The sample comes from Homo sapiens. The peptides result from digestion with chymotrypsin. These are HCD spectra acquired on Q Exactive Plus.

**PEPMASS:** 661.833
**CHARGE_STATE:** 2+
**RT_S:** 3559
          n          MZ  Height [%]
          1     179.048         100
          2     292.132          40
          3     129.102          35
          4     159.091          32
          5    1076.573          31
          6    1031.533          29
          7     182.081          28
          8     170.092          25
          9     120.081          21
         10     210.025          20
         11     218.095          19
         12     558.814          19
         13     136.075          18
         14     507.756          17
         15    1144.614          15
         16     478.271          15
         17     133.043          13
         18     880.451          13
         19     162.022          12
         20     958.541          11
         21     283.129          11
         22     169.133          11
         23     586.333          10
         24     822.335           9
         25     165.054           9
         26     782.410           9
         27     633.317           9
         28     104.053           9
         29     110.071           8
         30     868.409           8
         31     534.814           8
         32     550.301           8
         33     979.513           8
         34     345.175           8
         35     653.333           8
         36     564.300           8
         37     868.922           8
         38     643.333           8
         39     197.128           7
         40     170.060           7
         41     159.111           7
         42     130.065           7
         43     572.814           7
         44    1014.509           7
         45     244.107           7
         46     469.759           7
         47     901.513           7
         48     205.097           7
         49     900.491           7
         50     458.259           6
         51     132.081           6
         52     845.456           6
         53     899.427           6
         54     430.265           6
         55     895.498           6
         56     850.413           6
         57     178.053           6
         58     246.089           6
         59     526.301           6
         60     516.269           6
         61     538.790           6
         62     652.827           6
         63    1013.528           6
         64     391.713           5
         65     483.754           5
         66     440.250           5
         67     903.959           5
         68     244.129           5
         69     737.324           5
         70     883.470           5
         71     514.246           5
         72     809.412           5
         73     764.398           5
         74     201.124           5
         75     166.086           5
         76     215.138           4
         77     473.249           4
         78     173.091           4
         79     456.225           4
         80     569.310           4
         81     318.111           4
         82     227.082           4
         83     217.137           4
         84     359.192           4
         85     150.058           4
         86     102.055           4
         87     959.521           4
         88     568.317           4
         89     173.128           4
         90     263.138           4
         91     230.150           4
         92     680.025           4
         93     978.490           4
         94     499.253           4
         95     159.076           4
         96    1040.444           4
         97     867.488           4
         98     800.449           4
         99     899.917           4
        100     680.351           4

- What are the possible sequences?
  WGTKIKDAMIC(+57.02), 0.99

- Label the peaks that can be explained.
  179.048 [y1]; 292.132 [y2]; 159.091 [immonium W]; 1031.533 [b9]; 507.756 [b9-17^2]; 1144.614 [b10]; 133.043 [immonium C(cam)]; 586.333 [b5]; 104.053 [immonium M]; 653.333 [precursor-18^2 13C]; 564.300 [b10-17^2]; 572.814 [b10^2]; 1014.509 [b9-17]; 244.107 [b2]; 900.491 [b8]; 850.413 [y7]; 516.269 [b9^2]; 652.827 [precursor-18^2]; 1013.528 [b9-18]; 737.324 [y6]; 883.470 [b8-17]; 473.249 [b4]; 456.225 [b4-17]; 569.310 [b5-17]; 318.111 [int. DAM]; 568.317 [b5-18]

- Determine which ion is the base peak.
  m/z: 179.048 | Ion: y1 | Description: the last residue (C), charge 1+